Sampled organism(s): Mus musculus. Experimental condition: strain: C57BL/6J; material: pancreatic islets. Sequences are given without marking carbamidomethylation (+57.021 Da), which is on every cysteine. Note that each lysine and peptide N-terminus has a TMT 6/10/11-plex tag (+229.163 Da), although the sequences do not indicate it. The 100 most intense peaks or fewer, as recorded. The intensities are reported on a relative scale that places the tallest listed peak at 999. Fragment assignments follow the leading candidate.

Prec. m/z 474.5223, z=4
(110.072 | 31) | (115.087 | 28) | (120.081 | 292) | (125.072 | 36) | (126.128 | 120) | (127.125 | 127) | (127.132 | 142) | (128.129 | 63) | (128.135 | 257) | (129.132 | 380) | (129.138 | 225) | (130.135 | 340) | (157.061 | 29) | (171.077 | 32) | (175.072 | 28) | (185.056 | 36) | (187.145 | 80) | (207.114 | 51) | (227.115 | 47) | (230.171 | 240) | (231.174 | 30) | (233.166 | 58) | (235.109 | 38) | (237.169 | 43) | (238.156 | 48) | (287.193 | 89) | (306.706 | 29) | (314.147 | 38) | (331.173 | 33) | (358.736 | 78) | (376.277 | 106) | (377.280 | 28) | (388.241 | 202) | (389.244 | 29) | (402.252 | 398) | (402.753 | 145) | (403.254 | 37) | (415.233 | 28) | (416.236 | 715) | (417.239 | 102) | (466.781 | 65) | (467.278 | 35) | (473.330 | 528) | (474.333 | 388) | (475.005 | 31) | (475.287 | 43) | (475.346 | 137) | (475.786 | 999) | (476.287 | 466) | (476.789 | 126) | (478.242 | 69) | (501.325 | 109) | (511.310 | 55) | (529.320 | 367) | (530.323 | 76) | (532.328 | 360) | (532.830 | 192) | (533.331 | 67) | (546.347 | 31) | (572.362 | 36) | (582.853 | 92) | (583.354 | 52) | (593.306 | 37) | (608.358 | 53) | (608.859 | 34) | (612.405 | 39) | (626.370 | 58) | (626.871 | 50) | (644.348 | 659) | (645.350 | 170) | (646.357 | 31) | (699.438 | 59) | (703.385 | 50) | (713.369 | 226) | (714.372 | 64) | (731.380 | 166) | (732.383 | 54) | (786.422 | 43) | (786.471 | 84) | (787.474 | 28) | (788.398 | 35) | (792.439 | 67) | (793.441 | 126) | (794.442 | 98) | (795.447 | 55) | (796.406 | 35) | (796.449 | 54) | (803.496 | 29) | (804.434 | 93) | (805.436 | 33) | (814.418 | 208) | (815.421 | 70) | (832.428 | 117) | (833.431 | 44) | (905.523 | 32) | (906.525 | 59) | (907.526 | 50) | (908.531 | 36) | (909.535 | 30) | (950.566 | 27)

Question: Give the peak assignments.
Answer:
imm(F) 120.081
reporter ion 126.128
reporter ion 127.125
reporter ion 127.132
reporter ion 128.129
reporter ion 128.135
reporter ion 129.132
reporter ion 129.138
reporter ion 130.135
int SS-H2O 157.061
int SS 175.072
int FS-CO 207.114
whole tag 230.171
whole tag isotope 231.174
int FS 235.109
y2^2 237.169
b1 287.193
y3-NH3^2 306.706
int SSR 331.173
y4^2 358.736
y1 376.277
y1 isotope 377.280
a2 388.241
a2 isotope 389.244
y5^2 402.252
y5^2 isotope 402.753
y5^2 2nd isotope 403.254
b2 416.236
b2 isotope 417.239
y6-H2O^2 466.781
y6-H2O^2 isotope 467.278
int FSSR 478.242
a3 501.325
b3-H2O 511.310
b3 529.320
b3 isotope 530.323
y7^2 532.328
y7^2 isotope 532.830
y7^2 2nd isotope 533.331
y8^2 582.853
y8^2 isotope 583.354
y3-NH3 612.405
y9^2 626.370
y9^2 isotope 626.871
b4 644.348
b4 isotope 645.350
b4 2nd isotope 646.357
y4-NH3 699.438
a5 703.385
b5-H2O 713.369
b5-H2O isotope 714.372
b5 731.380
b5 isotope 732.383
y5-NH3 786.471
y5-NH3 isotope 787.474
y5 803.496
a6 804.434
a6 isotope 805.436
b6-H2O 814.418
b6-H2O isotope 815.421
b6 832.428
b6 isotope 833.431
y6 950.566

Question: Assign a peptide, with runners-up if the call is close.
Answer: GELN[+0.9840]STLFSSRPK (0.99)

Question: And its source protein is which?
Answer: Prenylcysteine oxidase 1 (Pcyox1, Q9CQF9), residues 350 to 362.

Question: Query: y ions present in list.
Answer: y1, y2, y4, y5, y6, y7, y8 and y9.

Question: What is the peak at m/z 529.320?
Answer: m/z 529.320 represents b3, namely the first 3 residues (GEL), charge 1+.

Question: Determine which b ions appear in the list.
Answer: b1, b2, b3, b4, b5 and b6.